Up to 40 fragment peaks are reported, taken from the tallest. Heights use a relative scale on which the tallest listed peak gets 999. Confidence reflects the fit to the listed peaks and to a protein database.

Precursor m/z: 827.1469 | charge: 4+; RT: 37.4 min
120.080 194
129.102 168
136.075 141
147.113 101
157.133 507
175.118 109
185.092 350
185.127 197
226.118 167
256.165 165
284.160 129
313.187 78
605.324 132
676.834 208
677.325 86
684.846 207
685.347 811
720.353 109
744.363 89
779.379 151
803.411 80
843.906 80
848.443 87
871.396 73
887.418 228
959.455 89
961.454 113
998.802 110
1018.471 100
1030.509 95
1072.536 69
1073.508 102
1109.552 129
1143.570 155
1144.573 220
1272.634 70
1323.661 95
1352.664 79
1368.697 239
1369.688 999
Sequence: ALQSGTTHYLAQNFSEAYDVNFKDSENKK [0.99]
Elemental formula: C145H217N39O50 | Monoisotopic mass: 3304.5636 Da | Precursor error: -1.6 ppm | Matched intensity: 40% | Cleavages seen: 14 of 28 | Neutral mass: 3304.558 Da
Fragment assignments: 120.080 immonium F, 129.102 y1-H2O+, 136.075 immonium Y, 147.113 y1+, 157.133 a2+, 185.127 b2+, 313.187 b3+, 605.324 y5+, 720.353 y6+, 779.379 y13++, 843.906 y14++, 848.443 y7+, 887.418 y15++, 959.455 b9+, 1072.536 b10+, 1109.552 y9+, 1143.570 b11+, 1144.573 b11+ 13C, 1323.661 y11+

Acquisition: Digestion protease: trypsin. Fragmentation: HCD; instrument: Orbitrap Exploris 480.